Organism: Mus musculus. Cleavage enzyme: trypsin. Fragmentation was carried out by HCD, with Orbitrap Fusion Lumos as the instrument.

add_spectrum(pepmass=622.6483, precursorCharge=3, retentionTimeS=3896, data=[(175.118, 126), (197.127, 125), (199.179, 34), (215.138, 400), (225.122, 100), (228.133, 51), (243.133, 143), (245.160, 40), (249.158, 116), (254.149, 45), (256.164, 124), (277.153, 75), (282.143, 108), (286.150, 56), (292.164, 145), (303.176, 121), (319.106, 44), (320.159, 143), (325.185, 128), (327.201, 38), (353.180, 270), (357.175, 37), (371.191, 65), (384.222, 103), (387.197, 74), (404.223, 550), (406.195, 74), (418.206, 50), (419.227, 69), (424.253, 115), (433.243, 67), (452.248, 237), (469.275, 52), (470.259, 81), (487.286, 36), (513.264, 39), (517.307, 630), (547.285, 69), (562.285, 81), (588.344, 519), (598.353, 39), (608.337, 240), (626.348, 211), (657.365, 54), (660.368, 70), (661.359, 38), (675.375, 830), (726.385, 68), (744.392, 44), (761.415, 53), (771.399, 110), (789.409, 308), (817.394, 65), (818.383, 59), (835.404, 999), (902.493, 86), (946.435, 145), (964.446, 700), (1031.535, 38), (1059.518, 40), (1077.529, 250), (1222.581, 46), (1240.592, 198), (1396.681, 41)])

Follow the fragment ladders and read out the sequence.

The precursor has m/z 622.6483 and charge 3+, which gives a neutral mass of 1864.923 Da.

With water plus a proton (19.018) as the starting point, the y ladder from the C-terminus reads:
y1 175.118: +156.100 = R
y2 303.176: +128.058 = Q
y3 404.223: +101.047 = T
y4 517.307: +113.084 = L/I
y5 588.344: +71.037 = A
y6 675.375: +87.031 = S
y7 835.404: +160.029 = C(+57.02)
y8 964.446: +129.042 = E
y9 1077.529: +113.083 = L/I
y10 1240.592: +163.063 = Y
y 1396.681: +156.089 = a mass that would fit R, or G + V
Whole peptide (MH+) minus the last y ion: 469.25 = a gap, not read here

b series, read from the N-terminus, beginning at a proton (1.007):
b2 243.133: +242.126 = a mass that would fit E + L/I, or K + N
b 371.191: +128.058 = a mass that would fit Q, or A + G
b 470.259: +99.068 = V
b 626.348: +156.089 = a mass that would fit R, or G + V
b 789.409: +163.061 = Y
b 902.493: +113.084 = L/I
b 1031.535: +129.042 = E

Reading, N- to C-terminus: [242.126][128.058]V[156.089]YLEC[+57.0215]SALTQR (unresolved stretches are given as masses). Read L as L or I.

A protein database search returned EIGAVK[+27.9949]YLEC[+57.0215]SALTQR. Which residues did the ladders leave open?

The gap of 242.126 is EI, calculated 242.127.
The gap of 128.058 is GA, calculated 128.059.
The gap of 156.089 is K[+27.9949], calculated 156.090.
The peptide's calculated mass is 1864.935 Da.

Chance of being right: 90%
Fragment ions: y(1) at 175.118; a(2) at 215.138; b(2)-H2O at 225.122; int GAV at 228.133; b(2) at 243.133; int YL-CO at 249.158; int VK[+27.9949] at 256.164; int YL at 277.153; b(3)-H2O at 282.143; y(2)-NH3 at 286.150; int K[+27.9949]Y-CO at 292.164; y(2) at 303.176; int C[+57.0215]SA at 319.106; int K[+27.9949]Y at 320.159; int AVK[+27.9949] at 327.201; b(4)-H2O at 353.180; b(4) at 371.191; int GAVK[+27.9949] at 384.222; y(3)-NH3 at 387.197; y(3) at 404.223; int YLE at 406.195; y(7)²⁺ at 418.206; int VK[+27.9949]Y at 419.227; int K[+27.9949]YL at 433.243; b(5)-H2O at 452.248; b(5) at 470.259; y(4) at 517.307; int K[+27.9949]YLE at 562.285; y(5) at 588.344; a(6) at 598.353; b(6)-H2O at 608.337; b(6) at 626.348; y(6)-H2O at 657.365; y(6) at 675.375; a(7) at 761.415; b(7)-H2O at 771.399; b(7) at 789.409; y(7)-H2O at 817.394; y(7)-NH3 at 818.383; y(7) at 835.404; b(8) at 902.493; y(8)-H2O at 946.435; y(8) at 964.446; b(9) at 1031.535; y(9)-H2O at 1059.518; y(9) at 1077.529; y(10)-H2O at 1222.581; y(10) at 1240.592; y(11) at 1396.681